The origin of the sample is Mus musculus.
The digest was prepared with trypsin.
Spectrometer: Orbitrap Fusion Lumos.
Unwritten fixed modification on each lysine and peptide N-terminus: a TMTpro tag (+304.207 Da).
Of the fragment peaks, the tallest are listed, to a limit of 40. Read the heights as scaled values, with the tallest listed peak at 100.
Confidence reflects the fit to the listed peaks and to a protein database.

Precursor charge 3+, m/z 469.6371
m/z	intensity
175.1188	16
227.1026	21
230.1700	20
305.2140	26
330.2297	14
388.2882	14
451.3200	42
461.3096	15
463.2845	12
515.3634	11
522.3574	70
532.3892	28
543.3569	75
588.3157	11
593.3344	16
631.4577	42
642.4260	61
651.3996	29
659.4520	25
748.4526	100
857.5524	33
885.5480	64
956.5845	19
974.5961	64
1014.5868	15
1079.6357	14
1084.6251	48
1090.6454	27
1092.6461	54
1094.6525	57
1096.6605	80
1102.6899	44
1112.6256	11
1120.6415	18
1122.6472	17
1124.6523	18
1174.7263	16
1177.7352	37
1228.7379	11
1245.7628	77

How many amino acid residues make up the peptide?
7 residues in total.

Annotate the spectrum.
451.3200 (y1+) | 522.3574 (y2+) | 651.3996 (y3+) | 748.4526 (y4+) | 659.4520 (b3+) | 330.2297 (b3++) | 885.5480 (b5+) | 956.5845 (b6+) | 543.3569 (b2-NH3+) | 642.4260 (b3-NH3+) | 532.3892 (a2+) | 631.4577 (a3+) | 857.5524 (a5+) | 227.1026 (PE internal) | 305.2140 (whole tag)

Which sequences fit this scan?
RVVPEAK
Conf.: near certain
Alternatives: none

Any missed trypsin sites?
1 skipped, after R1.

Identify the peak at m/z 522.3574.
For m/z 522.3574, the assignment is y2+: the last 2 residues (AK), charge 1+.

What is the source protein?
Titin (Ttn, A2ASS6), residues 10749 to 10755.

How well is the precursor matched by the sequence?
By calculation the m/z is 469.6374, which means an error of -0.5 ppm.